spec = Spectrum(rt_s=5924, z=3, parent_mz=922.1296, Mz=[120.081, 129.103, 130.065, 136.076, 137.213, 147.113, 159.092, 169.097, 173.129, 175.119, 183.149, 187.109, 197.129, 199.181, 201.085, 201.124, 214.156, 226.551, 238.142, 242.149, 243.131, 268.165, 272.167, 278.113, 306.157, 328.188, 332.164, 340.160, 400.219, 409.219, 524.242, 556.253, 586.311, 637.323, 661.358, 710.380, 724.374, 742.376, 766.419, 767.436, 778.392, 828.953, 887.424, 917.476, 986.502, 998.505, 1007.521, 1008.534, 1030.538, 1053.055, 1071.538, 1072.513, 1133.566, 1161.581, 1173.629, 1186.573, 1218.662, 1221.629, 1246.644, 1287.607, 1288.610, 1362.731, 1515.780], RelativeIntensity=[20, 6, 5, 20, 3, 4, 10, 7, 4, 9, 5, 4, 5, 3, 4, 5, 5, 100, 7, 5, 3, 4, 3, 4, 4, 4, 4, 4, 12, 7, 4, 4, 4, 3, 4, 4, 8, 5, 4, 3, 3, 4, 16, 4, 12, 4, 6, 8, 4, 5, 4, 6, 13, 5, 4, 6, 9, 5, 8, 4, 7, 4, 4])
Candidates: {"WFGGNLASGGAAGATSLLFVYSLDYAR": "90%"}
PTMs: none; Error: +0.5 ppm; Share of listed intensity explained: 29%; Stretches of unproven order: W1-L17, Y25-A26
Assignments: {"120.081": "F immonium", "136.076": "Y immonium", "159.092": "W immonium", "175.119": "y1", "306.157": "a2", "409.219": "y3", "524.242": "y4", "637.323": "y5", "724.374": "y6", "887.424": "y7", "986.502": "y8", "1133.566": "y9", "1246.644": "y10"}

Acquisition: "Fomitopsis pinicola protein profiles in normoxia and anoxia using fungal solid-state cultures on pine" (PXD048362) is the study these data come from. The biological source of the sample is Fomitopsis pinicola. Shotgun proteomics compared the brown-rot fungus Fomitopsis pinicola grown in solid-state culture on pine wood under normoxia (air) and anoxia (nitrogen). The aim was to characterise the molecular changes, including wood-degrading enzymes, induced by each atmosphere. The sample was digested using trypsin. Spectra were acquired on Orbitrap Exploris 480.